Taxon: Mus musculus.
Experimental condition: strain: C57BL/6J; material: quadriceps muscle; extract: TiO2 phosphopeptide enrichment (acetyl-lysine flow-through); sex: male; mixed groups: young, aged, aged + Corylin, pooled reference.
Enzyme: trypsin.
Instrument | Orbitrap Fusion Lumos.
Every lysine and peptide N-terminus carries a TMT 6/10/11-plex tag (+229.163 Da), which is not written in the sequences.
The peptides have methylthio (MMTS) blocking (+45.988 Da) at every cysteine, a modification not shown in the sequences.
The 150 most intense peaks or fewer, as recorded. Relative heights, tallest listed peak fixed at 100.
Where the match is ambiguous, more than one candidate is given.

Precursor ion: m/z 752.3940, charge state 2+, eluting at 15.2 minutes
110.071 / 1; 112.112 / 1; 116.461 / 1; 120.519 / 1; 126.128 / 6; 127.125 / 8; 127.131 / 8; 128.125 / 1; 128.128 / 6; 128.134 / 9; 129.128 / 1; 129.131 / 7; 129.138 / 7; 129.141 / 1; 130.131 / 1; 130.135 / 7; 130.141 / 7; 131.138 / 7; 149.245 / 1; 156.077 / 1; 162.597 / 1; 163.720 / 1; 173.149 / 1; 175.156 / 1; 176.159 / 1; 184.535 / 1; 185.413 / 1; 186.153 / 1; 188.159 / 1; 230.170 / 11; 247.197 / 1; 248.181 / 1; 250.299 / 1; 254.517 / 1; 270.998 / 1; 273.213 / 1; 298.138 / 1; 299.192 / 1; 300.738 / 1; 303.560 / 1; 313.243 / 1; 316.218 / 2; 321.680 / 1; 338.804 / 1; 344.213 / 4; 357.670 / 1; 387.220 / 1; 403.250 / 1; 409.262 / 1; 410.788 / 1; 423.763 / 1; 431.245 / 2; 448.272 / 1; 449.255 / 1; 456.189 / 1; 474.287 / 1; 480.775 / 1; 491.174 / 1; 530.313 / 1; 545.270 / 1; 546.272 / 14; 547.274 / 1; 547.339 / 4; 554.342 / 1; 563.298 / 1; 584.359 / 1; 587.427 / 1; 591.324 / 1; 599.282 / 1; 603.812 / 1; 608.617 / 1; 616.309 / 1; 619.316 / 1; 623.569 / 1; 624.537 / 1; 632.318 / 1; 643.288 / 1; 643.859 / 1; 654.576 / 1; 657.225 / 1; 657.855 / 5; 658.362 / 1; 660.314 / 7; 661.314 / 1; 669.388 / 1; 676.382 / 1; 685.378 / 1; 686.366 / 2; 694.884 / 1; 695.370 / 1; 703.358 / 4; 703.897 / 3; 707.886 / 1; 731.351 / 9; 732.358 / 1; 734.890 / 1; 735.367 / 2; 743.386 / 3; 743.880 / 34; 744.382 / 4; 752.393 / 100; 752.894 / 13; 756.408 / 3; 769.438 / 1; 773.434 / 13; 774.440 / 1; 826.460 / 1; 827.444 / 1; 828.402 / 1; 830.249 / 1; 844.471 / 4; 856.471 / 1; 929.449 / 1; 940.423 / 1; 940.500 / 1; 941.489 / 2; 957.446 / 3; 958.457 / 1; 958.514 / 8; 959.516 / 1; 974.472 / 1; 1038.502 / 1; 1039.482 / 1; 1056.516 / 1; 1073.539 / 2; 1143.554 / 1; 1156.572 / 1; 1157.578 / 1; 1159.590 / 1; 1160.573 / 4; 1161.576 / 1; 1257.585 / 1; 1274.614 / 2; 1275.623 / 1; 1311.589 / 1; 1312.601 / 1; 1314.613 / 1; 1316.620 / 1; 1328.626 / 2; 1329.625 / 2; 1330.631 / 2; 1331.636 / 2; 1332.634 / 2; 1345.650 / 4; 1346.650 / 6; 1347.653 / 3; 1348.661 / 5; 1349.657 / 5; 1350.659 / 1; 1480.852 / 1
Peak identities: 547.34 (y3+) | 676.38 (y4+) | 773.43 (y5+) | 387.22 (y5++) | 844.47 (y6+) | 958.51 (y7+) | 1073.54 (y8+) | 1160.57 (y9+) | 344.21 (b1+) | 431.25 (b2+) | 546.27 (b3+) | 660.31 (b4+) | 731.35 (b5+) | 828.40 (b6+) | 957.45 (b7+) | 657.86 (b8++) | 686.37 (b9++) | 530.31 (y3-NH3+) | 756.41 (y5-NH3+) | 826.46 (y6-H2O+) | 827.44 (y6-NH3+) | 940.50 (y7-H2O+) | 941.49 (y7-NH3+) | 1056.52 (y8-NH3+) | 1143.55 (y9-NH3+) | 643.29 (b4-NH3+) | 940.42 (b7-NH3+) | 316.22 (a1+) | 403.25 (a2+) | 632.32 (a4+) | 703.36 (a5+) | 929.45 (a7+) | 743.39 (parent-H2O++) | 743.88 (parent-NH3++) | 752.39 (parent++) | 298.14 (internal APE) | 584.36 (internal PEK) | 230.17 (intact tag) | 126.13 (tag reporter) | 127.13 (tag reporter) | 127.13 (tag reporter) | 128.13 (tag reporter) | 128.13 (tag reporter) | 128.13 (tag reporter) | 129.13 (tag reporter) | 129.13 (tag reporter) | 129.14 (tag reporter) | 129.14 (tag reporter) | 130.13 (tag reporter) | 130.14 (tag reporter) | 130.14 (tag reporter) | 131.14 (tag reporter) | 547.27 (b3+ 13C) | 658.36 (b8++ 13C) | 661.31 (b4+ 13C) | 732.36 (b5+ 13C) | 744.38 (parent-NH3++ 13C) | 752.89 (parent++ 13C) | 774.44 (y5+ 13C) | 958.46 (b7+ 13C) | 959.52 (y7+ 13C) | 1161.58 (y9+ 13C)
Suggested sequence: NSDNAPEKGN (confidence 99%)
Precursor mass error: +0.2 ppm
Matched intensity: 82%
Bonds covered: 9 of 9
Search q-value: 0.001
Taxon: Mus musculus
Measured neutral mass: 1502.773 Da
Residues whose order the peaks leave open: none